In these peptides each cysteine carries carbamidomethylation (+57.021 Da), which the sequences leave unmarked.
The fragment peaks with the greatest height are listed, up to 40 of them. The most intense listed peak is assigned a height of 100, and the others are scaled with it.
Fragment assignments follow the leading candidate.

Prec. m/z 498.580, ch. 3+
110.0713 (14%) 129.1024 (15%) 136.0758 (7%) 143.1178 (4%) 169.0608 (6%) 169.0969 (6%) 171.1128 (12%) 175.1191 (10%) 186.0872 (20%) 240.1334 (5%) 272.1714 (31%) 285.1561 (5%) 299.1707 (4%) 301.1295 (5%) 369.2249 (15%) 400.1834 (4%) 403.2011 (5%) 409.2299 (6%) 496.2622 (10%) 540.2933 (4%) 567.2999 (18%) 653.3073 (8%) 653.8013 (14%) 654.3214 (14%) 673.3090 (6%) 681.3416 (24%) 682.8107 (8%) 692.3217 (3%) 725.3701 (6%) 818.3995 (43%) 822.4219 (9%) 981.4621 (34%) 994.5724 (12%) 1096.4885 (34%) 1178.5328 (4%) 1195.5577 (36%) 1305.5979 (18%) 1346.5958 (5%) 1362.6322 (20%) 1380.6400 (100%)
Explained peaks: y1 +R at 175.1191; y2 +P at 272.1714; y3 +H at 409.2299; y4 +S at 496.2622; y5 +A at 567.2999; y6 +N at 681.3416; y7 +H at 818.3995; y8 +Y at 981.4621; y9 +D at 1096.4885; y10 +V at 1195.5577; y12 +GQ at 1380.6400; b2 +IG at 171.1128; b3 +Q at 299.1707; y10-17 at 1178.5328; y11-18 at 1305.5979; y11-18^2 at 653.3073; y11-17^2 at 653.8013; y12-18 at 1362.6322; a2 at 143.1178; int. GQ at 186.0872; int. GQV at 285.1561; int. YH at 301.1295; int. GQVD at 400.1834; Imm-H at 110.0713; Imm-Y at 136.0758
Call: IGQVDYHNASHPR
Probability correct: 99%
Matched intensity: 80%
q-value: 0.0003
Taxon: Nematostella vectensis
Order taken from the database: none

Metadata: Sample origin: Nematostella vectensis. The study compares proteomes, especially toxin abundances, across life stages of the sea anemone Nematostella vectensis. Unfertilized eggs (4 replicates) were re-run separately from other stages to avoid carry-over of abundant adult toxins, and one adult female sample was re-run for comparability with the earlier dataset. Protein cleavage by trypsin. The data come from Q Exactive. Fragment m/z values are singly charged equivalents where a charge could be assigned, and as recorded otherwise.